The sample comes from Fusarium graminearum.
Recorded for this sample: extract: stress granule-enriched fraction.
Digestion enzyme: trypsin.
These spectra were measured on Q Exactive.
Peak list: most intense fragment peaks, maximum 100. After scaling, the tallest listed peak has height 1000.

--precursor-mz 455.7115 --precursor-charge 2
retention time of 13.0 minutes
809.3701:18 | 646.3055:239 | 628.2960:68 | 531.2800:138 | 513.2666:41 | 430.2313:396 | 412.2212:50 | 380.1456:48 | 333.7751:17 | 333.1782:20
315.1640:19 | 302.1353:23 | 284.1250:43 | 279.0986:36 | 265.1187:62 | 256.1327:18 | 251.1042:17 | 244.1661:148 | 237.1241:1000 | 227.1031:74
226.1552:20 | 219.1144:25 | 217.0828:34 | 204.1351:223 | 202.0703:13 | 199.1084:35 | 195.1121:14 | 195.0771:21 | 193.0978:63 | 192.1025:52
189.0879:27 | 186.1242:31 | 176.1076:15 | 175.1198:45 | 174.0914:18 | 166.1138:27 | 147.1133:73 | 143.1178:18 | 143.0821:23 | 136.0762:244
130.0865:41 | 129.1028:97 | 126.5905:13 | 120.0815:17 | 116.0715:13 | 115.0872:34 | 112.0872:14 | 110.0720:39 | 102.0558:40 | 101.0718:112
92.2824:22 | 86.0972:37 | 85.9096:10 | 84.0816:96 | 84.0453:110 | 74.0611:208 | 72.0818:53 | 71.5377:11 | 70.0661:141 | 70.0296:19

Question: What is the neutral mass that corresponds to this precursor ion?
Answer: 909.408 Da. Working: subtract the proton mass 1.00728 from the m/z, then multiply by 2.

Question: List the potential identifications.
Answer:
#1 TYDTPEGK (0.99)

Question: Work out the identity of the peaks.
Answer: 70.0661 (imm. P), 74.0611 (a1), 84.0453 (imm. E-H2O), 84.0816 (imm. K-NH3), 102.0558 (imm. E), 129.1028 (y1-H2O), 130.0865 (y1-NH3), 136.0762 (imm. Y), 147.1133 (y1), 186.1242 (y2-H2O), 189.0879 (DT-CO internal), 199.1084 (TP internal), 204.1351 (y2), 217.0828 (DT internal), 227.1031 (PE internal), 237.1241 (a2), 251.1042 (YD-CO internal), 265.1187 (b2), 279.0986 (YD internal), 284.1250 (PEG internal), 315.1640 (y3-H2O), 333.1782 (y3), 380.1456 (b3), 412.2212 (y4-H2O), 430.2313 (y4), 513.2666 (y5-H2O), 531.2800 (y5), 628.2960 (y6-H2O), 646.3055 (y6), 809.3701 (y7)

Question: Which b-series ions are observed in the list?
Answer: b2 and b3.

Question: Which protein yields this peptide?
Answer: homoisocitrate dehydrogenase (FUG_LOCUS580670, A0A2H3FUC9, Gibberella zeae), residues 137 to 144.